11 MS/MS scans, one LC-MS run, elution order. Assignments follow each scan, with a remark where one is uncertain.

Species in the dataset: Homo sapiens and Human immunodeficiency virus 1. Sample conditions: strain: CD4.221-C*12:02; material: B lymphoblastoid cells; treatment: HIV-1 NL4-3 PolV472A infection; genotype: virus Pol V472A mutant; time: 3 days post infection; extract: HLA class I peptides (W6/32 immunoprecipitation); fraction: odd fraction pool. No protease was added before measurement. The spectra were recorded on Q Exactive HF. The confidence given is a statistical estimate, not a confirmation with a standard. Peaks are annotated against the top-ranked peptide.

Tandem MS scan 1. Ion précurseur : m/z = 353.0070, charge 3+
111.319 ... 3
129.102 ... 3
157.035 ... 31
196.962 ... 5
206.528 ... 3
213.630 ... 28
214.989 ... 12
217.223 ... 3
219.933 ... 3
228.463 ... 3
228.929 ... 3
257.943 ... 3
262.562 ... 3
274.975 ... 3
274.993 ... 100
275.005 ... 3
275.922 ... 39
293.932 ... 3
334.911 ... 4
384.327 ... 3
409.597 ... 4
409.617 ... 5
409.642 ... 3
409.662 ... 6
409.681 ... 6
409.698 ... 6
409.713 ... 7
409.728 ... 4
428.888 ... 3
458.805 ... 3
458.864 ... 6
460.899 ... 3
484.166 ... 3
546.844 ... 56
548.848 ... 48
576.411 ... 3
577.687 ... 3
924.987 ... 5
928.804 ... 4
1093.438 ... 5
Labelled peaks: no ion series assigned
Top candidate: unknown
Neutral mass: 1055.999 Da

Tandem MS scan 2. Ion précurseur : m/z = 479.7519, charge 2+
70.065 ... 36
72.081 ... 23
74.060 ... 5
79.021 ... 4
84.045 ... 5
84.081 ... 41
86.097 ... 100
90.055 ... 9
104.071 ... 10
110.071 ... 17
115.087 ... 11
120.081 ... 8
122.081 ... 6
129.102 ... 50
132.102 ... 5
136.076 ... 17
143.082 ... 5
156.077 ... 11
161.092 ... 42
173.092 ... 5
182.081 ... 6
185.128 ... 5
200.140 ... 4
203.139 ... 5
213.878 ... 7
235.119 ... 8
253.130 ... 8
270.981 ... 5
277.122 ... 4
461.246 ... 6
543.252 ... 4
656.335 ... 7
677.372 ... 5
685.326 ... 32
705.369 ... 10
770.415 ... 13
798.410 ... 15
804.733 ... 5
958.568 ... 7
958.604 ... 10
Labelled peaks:
84.081	K-NH3 immonium
86.097	L/I immonium
90.055	y1
115.087	a2
143.082	b2
161.092	y2
685.326	b8
770.415	a9
798.410	b9
Top candidate: AAKANDGGLAA
Reliability: leaning, 80%
Neutral mass: 957.489 Da

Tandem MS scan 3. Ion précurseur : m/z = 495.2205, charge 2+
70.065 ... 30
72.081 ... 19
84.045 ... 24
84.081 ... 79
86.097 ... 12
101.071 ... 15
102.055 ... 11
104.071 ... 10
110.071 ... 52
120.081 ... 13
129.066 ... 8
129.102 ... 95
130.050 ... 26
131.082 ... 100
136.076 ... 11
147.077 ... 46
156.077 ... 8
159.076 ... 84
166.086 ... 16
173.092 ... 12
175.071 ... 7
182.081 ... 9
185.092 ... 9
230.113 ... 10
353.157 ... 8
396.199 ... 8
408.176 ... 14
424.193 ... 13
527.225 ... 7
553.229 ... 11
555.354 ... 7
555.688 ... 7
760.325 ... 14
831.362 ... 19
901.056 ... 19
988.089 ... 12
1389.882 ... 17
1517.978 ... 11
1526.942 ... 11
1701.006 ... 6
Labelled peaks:
70.065	P immonium
84.045	E-H2O immonium
101.071	Q immonium
102.055	E immonium
110.071	H immonium
131.082	a2
136.076	Y immonium
159.076	b2
182.081	y1
230.113	b3
353.157	int. SQH
408.176	y3
424.193	int. ASQH
527.225	y4-H2O
760.325	y6
831.362	y7
Top candidate: SAASQHPEY
Reliability: leaning, 80%
Neutral mass: 988.426 Da

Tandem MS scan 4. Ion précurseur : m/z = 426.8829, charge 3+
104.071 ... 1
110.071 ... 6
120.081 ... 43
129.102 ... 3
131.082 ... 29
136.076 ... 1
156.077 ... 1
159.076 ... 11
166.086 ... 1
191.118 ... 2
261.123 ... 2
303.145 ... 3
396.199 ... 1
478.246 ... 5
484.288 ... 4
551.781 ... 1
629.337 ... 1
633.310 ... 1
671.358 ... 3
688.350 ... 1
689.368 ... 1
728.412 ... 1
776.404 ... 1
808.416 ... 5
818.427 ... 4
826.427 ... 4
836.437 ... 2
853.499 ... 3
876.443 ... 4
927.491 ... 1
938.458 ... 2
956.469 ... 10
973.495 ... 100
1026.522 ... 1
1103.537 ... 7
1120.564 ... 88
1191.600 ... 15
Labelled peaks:
110.071	H immonium
120.081	F immonium
131.082	a2
159.076	b2
166.086	y1
303.145	y2
478.246	y8-H2O²⁺
551.781	y9-H2O²⁺
633.310	y5
671.358	int. PSRSSR
876.443	y7
956.469	y8-NH3
973.495	y8
1103.537	y9-NH3
1120.564	y9
1191.600	y10
Top candidate: SAFPSRSSRHF
Reliability: confident, 98%
Calculated monoisotopic mass: 1277.6265 Da
Intensity explained: 88%
Bonds covered: 7 of 10
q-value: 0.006
Neutral mass: 1277.627 Da
Residues whose order the peaks leave open: S5-R6, S7-R9

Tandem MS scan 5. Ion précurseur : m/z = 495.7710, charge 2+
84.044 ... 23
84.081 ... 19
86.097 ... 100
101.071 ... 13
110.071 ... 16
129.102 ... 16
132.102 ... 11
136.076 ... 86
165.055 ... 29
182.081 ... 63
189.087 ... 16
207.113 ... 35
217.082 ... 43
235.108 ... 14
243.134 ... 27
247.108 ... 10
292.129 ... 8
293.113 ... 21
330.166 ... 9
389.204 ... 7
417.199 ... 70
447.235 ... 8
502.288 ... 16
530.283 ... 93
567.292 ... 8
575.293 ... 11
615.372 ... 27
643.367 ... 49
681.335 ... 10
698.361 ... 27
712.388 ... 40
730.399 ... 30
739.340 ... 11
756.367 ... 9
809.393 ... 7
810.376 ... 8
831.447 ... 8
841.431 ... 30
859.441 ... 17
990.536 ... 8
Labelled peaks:
84.044	E-H2O immonium
86.097	L/I immonium
132.102	y1
243.134	b2
330.166	y3-H2O
502.288	a4
530.283	b4
615.372	a5
643.367	b5
712.388	b6-H2O
730.399	b6
831.447	a7
841.431	b7-H2O
859.441	b7
990.536	precursor
Top candidate: LERMLSEL
Reliability: tentative, 50%
Other contenders: KAAMQLSEL (doubtful, 35%)
Neutral mass: 989.527 Da

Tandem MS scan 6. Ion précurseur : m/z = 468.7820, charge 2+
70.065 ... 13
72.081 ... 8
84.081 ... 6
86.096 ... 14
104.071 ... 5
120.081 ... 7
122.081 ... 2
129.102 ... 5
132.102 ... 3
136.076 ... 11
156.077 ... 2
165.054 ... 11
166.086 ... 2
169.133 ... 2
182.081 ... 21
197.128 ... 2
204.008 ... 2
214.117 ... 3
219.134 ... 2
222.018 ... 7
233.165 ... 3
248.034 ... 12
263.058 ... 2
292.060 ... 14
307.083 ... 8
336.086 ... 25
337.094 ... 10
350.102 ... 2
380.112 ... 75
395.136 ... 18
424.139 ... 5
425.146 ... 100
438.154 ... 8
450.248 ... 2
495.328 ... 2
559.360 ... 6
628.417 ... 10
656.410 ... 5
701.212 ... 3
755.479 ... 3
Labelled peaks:
70.065	P immonium
72.081	V immonium
84.081	K-NH3 immonium
86.096	L/I immonium
120.081	F immonium
136.076	Y immonium
182.081	y1
233.165	a2
559.360	b5
628.417	a6
656.410	b6
755.479	b7
Top candidate: FLKGLPVY
Reliability: tentative, 55%
Neutral mass: 935.549 Da

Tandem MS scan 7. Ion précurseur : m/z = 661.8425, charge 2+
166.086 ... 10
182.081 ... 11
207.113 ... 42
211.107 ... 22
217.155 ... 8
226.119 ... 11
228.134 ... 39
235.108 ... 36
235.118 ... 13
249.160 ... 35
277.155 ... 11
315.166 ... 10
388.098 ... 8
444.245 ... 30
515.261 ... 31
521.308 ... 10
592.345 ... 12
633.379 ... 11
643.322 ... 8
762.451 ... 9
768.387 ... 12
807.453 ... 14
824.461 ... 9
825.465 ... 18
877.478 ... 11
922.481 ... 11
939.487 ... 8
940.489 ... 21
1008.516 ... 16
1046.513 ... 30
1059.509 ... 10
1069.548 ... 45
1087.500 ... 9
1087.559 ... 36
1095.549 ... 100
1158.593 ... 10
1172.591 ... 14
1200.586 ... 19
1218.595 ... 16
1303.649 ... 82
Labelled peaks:
211.107	b2-NH3
228.134	b2
315.166	b3
521.308	y4
592.345	y5
762.451	y7
877.478	y8
1008.516	y9
1095.549	y10
Top candidate: VQSMDVAAFNKI
Reliability: confident, 99%
Calculated monoisotopic mass: 1321.6700 Da
Intensity explained: 27%
Bonds covered: 6 of 11
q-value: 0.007
Neutral mass: 1321.670 Da
Residues whose order the peaks leave open: V1-Q2, V6-A7, F9-I12

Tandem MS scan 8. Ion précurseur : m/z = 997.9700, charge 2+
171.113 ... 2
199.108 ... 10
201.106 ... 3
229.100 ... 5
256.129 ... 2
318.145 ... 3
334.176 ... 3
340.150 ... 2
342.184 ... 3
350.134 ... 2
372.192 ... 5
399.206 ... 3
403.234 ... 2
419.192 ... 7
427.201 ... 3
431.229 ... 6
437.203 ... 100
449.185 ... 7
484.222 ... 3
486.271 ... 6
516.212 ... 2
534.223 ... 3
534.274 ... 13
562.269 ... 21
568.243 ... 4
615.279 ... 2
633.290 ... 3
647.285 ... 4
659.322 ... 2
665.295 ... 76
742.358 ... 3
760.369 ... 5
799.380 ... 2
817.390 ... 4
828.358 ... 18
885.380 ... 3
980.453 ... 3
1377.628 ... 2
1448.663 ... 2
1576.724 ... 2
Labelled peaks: no ion series assigned
Top candidate: not identified
Neutral mass: 1993.925 Da
A peptide near this m/z would explain some peaks: IGYPMPTGY, charge 1, m/z 998.46; its peaks: b2 171.113, b3 334.176, y3 340.150, b4 431.229, y4 437.203, b5 562.269, y5 568.243, b6 659.322, y6 665.295, b7 760.369, b8 817.390, y7 828.358, y8 885.380

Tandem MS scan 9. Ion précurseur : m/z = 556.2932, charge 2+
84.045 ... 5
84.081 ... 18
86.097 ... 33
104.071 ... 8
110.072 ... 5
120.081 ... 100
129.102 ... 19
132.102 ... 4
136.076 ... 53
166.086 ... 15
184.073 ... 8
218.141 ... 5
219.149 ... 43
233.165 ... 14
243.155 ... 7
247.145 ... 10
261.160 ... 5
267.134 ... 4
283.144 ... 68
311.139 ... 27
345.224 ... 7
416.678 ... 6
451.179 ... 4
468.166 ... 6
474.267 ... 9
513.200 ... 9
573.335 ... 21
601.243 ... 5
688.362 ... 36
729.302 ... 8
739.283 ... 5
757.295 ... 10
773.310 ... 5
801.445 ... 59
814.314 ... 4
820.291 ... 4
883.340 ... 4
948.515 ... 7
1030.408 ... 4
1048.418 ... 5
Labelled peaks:
84.045	E-H2O immonium
86.097	L/I immonium
120.081	F immonium
136.076	Y immonium
233.165	int. FL-CO
261.160	int. FL
283.144	a2
311.139	b2
345.224	y3
474.267	y4
573.335	y5
688.362	y6
801.445	y7
948.515	y8
Top candidate: YFLDVELGR
Reliability: confident, 99%
Calculated monoisotopic mass: 1110.5710 Da
Intensity explained: 67%
Bonds covered: 6 of 8
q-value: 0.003
Neutral mass: 1110.572 Da
Residues whose order the peaks leave open: L7-R9

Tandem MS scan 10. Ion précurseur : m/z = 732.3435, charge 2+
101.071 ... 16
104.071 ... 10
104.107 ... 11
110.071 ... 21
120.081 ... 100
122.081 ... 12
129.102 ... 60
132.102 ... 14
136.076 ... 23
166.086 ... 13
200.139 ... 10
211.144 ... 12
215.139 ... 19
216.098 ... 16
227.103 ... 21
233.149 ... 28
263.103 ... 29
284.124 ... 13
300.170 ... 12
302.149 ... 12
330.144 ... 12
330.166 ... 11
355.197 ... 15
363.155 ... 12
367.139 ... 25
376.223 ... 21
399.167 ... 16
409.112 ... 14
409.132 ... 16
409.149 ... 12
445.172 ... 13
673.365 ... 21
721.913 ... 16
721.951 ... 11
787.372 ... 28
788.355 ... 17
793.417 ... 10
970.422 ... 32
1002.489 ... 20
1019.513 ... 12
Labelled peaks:
101.071	Q immonium
120.081	F immonium
132.102	y1
215.139	y2-H2O
233.149	y2
302.149	a3
330.144	b3
330.166	y3-NH3
355.197	int. PEK
445.172	b4
793.417	y7
970.422	b9
1002.489	y9-NH3
1019.513	y9
Top candidate: [-17.0265]-QAFDPEKGNFNTL
Reliability: fairly confident, 95%
Calculated monoisotopic mass: 1462.6729 Da
Intensity explained: 40%
Bonds covered: 6 of 12
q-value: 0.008
Neutral mass: 1462.672 Da
Residues whose order the peaks leave open: Q1-F3, P5-E6, K7-N9, F10-N11

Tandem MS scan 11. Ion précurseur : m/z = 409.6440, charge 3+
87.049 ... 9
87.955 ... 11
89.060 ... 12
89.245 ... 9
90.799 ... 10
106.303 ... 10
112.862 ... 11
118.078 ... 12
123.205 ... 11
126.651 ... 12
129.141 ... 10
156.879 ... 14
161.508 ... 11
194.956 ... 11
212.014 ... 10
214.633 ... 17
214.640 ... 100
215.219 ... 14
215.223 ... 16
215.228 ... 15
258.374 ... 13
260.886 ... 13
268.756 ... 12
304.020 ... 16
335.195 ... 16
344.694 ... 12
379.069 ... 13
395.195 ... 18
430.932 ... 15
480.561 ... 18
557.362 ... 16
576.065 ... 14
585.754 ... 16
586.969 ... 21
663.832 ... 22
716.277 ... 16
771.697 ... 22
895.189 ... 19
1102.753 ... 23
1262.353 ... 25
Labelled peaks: no ion series assigned
Top candidate: none found
Neutral mass: 1225.910 Da